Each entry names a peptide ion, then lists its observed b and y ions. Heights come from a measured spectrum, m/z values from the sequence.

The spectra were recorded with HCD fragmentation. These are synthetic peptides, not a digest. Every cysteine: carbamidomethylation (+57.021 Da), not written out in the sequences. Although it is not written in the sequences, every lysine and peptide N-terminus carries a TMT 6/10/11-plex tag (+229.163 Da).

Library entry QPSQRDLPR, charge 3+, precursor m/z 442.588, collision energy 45
	175.119 [71%] <y(1)>
	193.132 [2%] <y(3) 2+>
	272.172 [35%] <y(2)>
	358.229 [100%] <b(1)>
	385.256 [45%] <y(3)>
	413.740 [8%] <b(5) 2+>
	455.282 [4%] <b(2)>
	471.254 [32%] <b(6) 2+>
	484.767 [8%] <y(8) 2+>
	500.283 [13%] <y(4)>
	542.314 [9%] <b(3)>
	670.372 [6%] <b(4)>
	871.474 [2%] <y(7)>
	968.527 [2%] <y(8)>

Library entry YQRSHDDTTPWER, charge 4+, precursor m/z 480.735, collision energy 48
	175.119 [100%] <y(1)>
	294.150 [20%] <y(4) 2+>
	301.166 [9%] <b(5) 3+>
	304.162 [35%] <y(2)>
	339.200 [33%] <b(3) 2+>
	339.509 [22%] <b(6) 3+>
	377.851 [17%] <b(7) 3+>
	382.716 [17%] <b(4) 2+>
	393.234 [21%] <b(1)>
	451.246 [36%] <b(5) 2+>
	490.241 [61%] <y(3)>
	508.759 [41%] <b(6) 2+>
	521.292 [11%] <b(2)>
	566.273 [47%] <b(7) 2+>
	587.294 [63%] <y(4)>
	677.393 [2%] <b(3)>
	688.341 [1%] <y(5)>
	764.425 [3%] <b(4)>

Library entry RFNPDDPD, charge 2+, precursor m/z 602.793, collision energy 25
	231.098 [5%] <y(2)>
	430.235 [12%] <b(5) 2+>
	487.748 [100%] <b(6) 2+>
	536.275 [2%] <b(7) 2+>
	558.204 [1%] <y(5)>
	974.489 [2%] <b(6)>

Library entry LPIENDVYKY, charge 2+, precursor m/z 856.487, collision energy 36
	343.254 [100%] <b(1)>
	440.307 [8%] <b(2)>
	539.339 [32%] <y(2)>
	553.391 [8%] <b(3)>
	682.434 [11%] <b(4)>
	685.364 [4%] <y(9) 2+>
	702.402 [42%] <y(3)>
	765.950 [7%] <b(9) 2+>
	796.477 [4%] <b(5)>
	801.471 [38%] <y(4)>
	911.504 [33%] <b(6)>
	916.498 [14%] <y(5)>
	1010.572 [13%] <b(7)>
	1030.541 [22%] <y(6)>
	1159.583 [20%] <y(7)>
	1173.635 [7%] <b(8)>
	1272.667 [7%] <y(8)>
	1369.720 [71%] <y(9)>

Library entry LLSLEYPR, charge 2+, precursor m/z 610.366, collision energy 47
	175.119 [72%] <y(1)>
	272.172 [62%] <y(2)>
	343.254 [88%] <b(1)>
	435.235 [51%] <y(3)>
	456.338 [57%] <b(2)>
	543.370 [100%] <b(3)>
	564.278 [6%] <y(4)>
	656.454 [33%] <b(4)>
	677.362 [4%] <y(5)>
	764.394 [8%] <y(6)>
	785.497 [35%] <b(5)>
	877.478 [10%] <y(7)>

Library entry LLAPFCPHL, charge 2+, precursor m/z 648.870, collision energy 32
	132.102 [1%] <y(1)>
	269.161 [34%] <y(2)>
	343.254 [20%] <b(1)>
	366.214 [89%] <y(3)>
	456.338 [28%] <b(2)>
	526.244 [7%] <y(4)>
	527.375 [87%] <b(3)>
	583.323 [45%] <b(8) 2+>
	624.428 [4%] <b(4)>
	770.365 [15%] <y(6)>
	771.497 [47%] <b(5)>
	841.403 [5%] <y(7)>
	931.527 [100%] <b(6)>
	954.487 [8%] <y(8)>

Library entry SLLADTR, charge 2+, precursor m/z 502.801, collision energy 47
	175.119 [32%] <y(1)>
	276.167 [100%] <y(2)>
	317.202 [27%] <b(1)>
	391.194 [1%] <y(3)>
	430.286 [28%] <b(2)>
	543.370 [14%] <b(3)>
	614.407 [5%] <b(4)>
	729.434 [6%] <b(5)>

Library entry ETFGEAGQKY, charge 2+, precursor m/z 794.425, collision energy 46
	359.213 [100%] <b(1)>
	460.260 [55%] <b(2)>
	539.339 [26%] <y(2)>
	607.329 [32%] <b(3)>
	664.350 [42%] <b(4)>
	667.398 [9%] <y(3)>
	724.419 [17%] <y(4)>
	793.393 [57%] <b(5)>
	864.430 [17%] <b(6)>
	921.452 [13%] <b(7)>
	1049.510 [12%] <b(8)>

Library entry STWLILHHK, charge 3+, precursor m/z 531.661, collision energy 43
	257.171 [41%] <y(2) 2+>
	317.202 [12%] <b(1)>
	325.700 [16%] <y(3) 2+>
	376.276 [87%] <y(1)>
	418.250 [30%] <b(2)>
	495.327 [4%] <y(6) 2+>
	513.335 [100%] <y(2)>
	588.366 [6%] <y(7) 2+>
	604.329 [82%] <b(3)>
	650.394 [21%] <y(3)>
	717.413 [99%] <b(4)>
	763.478 [6%] <y(4)>
	830.497 [43%] <b(5)>
	876.562 [2%] <y(5)>
	943.581 [10%] <b(6)>